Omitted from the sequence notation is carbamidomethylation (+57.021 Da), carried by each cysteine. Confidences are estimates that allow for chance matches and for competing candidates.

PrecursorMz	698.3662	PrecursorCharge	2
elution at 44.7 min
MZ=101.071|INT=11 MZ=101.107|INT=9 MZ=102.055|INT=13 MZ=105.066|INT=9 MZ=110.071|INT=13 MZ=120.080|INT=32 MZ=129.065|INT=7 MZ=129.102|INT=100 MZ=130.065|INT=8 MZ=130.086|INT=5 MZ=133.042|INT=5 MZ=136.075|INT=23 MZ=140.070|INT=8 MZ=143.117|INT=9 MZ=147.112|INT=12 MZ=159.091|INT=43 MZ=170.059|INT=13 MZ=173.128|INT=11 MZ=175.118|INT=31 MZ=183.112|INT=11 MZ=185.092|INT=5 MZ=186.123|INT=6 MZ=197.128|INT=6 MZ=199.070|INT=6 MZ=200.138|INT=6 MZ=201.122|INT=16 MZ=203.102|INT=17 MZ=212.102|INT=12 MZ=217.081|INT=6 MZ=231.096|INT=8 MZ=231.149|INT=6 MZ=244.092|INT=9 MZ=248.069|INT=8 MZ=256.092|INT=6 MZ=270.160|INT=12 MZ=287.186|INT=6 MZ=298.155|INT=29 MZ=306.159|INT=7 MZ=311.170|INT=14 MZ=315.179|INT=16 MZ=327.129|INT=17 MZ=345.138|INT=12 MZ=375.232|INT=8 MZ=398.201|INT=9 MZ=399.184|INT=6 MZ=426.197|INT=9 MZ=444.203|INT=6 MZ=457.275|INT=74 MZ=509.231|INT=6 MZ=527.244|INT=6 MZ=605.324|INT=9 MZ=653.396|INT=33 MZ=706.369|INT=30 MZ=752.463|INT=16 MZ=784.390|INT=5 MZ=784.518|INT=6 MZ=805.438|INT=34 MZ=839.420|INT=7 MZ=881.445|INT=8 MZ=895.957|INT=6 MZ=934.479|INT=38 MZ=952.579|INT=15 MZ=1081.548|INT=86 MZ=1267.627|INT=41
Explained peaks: 101.107 (a1+) | 102.055 (imm. E) | 120.080 (imm. F) | 159.091 (imm. W) | 175.118 (y1+) | 287.186 (a2+) | 298.155 (b2-NH3+) | 315.179 (b2+) | 375.232 (y3+) | 605.324 (y5+) | 706.369 (y6+) | 805.438 (y7+) | 934.479 (y8+) | 1081.548 (y9+) | 1267.627 (y10+)
Match: KWFEVTTELSR, probability 99%
Modifications: none; Chemical formula: C64H98N16O19; Precursor error: -1.1 ppm; Bonds covered: 8 of 10; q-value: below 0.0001; From protein: Uncharacterized protein (PTTT1_LOCUS10776, A0A8J9S4S7); Organism: Phaeodactylum tricornutum; Measured neutral mass: 1394.718 Da
Probable second peptide in the scan: AGDTVTVVPVPNVK [z=2] - 129.065 (b2+) | 147.112 (y1+) | 244.092 (b3+) | 345.138 (b4+) | 444.203 (b5+) | 457.275 (y4+) | 653.396 (y6+) | 752.463 (y7+) | 952.579 (y9+)

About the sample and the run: Organism of origin: Phaeodactylum tricornutum. Recorded for this sample: material: cells. Proteolysis was carried out with trypsin. The peptides were measured on Q Exactive Plus.